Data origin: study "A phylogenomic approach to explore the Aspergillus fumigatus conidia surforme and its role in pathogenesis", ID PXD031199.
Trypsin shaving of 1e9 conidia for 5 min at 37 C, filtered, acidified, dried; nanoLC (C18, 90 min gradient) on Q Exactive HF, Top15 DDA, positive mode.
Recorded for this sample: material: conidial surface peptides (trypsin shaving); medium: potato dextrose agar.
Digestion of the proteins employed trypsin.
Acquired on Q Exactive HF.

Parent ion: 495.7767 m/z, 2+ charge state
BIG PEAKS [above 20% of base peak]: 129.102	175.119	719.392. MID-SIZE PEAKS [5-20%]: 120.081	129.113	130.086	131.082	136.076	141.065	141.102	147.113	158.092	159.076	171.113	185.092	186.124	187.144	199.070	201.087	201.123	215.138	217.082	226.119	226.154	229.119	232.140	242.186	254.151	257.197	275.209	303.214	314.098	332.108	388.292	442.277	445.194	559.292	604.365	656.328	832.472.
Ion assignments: 147.113 -> y(1), 275.209 -> y(2), 388.292 -> y(3), 604.365 -> y(5), 719.392 -> y(6), 832.472 -> y(7), 159.076 -> b(2), 129.102 -> y(1)-H2O, 130.086 -> y(1)-NH3, 257.197 -> y(2)-H2O, 141.065 -> b(2)-H2O, 254.151 -> b(3)-H2O, 131.082 -> a(2), 314.098 -> internal DTD-H2O, 332.108 -> internal DTD, 445.194 -> internal LDTD
ID: GTLDTDIKK [0.99]
Mods: none | Molecular formula: C42H75N11O16 | Calculated monoisotopic mass: 989.5393 Da | Intensity explained: 56% | Backbone bonds with an ion: 6 of 8 | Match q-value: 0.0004 | Residues the ladder does not order: G1-T2, T5-D6